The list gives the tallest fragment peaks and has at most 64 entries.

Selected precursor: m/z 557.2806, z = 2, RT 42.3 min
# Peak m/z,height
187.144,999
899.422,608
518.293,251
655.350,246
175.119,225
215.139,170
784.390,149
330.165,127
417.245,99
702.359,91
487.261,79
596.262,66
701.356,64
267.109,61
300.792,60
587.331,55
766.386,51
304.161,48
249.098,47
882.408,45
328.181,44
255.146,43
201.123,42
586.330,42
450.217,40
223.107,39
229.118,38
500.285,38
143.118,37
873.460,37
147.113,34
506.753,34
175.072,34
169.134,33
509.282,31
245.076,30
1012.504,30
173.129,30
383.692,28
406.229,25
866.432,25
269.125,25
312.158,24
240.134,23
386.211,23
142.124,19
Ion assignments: y1 175.119; a2 187.144; int(LD-CO) 201.123; b2 215.139; int(LD) 229.118; int(DE) 245.076; int(EH-H2O) 249.098; int(EH) 267.109; y2 304.161; b3-H2O 312.158; y5++ 328.181; b3 330.165; y6-H2O++ 383.692; y3 417.245; y7++ 450.217; y4-H2O 500.285; y8++ 506.753; y4 518.293; b5 596.262; y5 655.350; y6-H2O 766.386; y6 784.390; y7 899.422; y8 1012.504
Peptide: TLDEHTLER
Posterior probability: 99%
Chemical formula: C46H76N14O18; Precursor error: +0.4 ppm; Intensity explained: 80%; Cleavages seen: 8 of 8; Protein: Sulfotransferase 1B1 (Sult1b1, P52847); Location: 215-223; Organism: Rattus norvegicus; Order not shown by the fragments: none

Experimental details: Species of origin: Rattus norvegicus. Sample details: strain: Sprague-Dawley; material: liver; treatment: none (standard diet alone); dose: 0 mg/kg body weight; medium: standard diet; time: 12 weeks. Proteins were cut into peptides with trypsin. The measurements used Q Exactive as the mass spectrometer and HCD for fragmentation.